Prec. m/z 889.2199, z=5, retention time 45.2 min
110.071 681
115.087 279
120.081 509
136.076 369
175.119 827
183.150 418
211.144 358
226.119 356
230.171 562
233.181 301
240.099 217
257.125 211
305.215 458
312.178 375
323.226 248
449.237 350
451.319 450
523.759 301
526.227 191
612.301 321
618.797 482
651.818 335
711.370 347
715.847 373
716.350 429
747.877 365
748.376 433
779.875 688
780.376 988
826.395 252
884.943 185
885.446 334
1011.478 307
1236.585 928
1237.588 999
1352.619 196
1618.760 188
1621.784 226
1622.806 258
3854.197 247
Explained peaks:
110.07	imm. H
120.08	imm. F
136.08	imm. Y
175.12	y1+
183.15	int PL-CO
211.14	int PL
226.12	int QP
257.13	int QQ
305.22	tag ion
312.18	y2+
449.24	y3+
523.76	b6++
526.23	int PQNAD
612.30	y4+
618.80	y10++
651.82	b8++
711.37	y5+
715.85	b9++
716.35	b9++ isotope
779.88	b10++
780.38	b10++ isotope
826.40	y6+
884.94	b12++
885.45	b12++ isotope
1011.48	y8+
1236.59	y10+
1237.59	y10+ isotope
1352.62	b20-NH3++
Assignment: [+304.2071]-RGSM[+15.9949]YMQQQQPLLSTQDFNM[+15.9949]AADIDPQNADVYHHR (low, 50%); else [+304.2071]-RGSMYM[+15.9949]QQQQPLLSTQDFNM[+15.9949]AADIDPQNADVYHHR (low, 40%)
The site of the modification is ambiguous.
Source protein: Mitochondrial import receptor subunit TOM70 (TOMM70, O94826); Position in protein: 373-407; Taxon: Homo sapiens

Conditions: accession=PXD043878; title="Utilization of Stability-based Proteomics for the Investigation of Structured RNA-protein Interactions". Sampled organism(s): Homo sapiens. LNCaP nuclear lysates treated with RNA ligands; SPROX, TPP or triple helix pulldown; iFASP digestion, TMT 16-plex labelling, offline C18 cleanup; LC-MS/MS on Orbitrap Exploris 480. Conditions of this sample: strain: LNCaP; material: nuclear lysate. Protein digestion was performed with trypsin. Instrument: Orbitrap Exploris 480, HCD.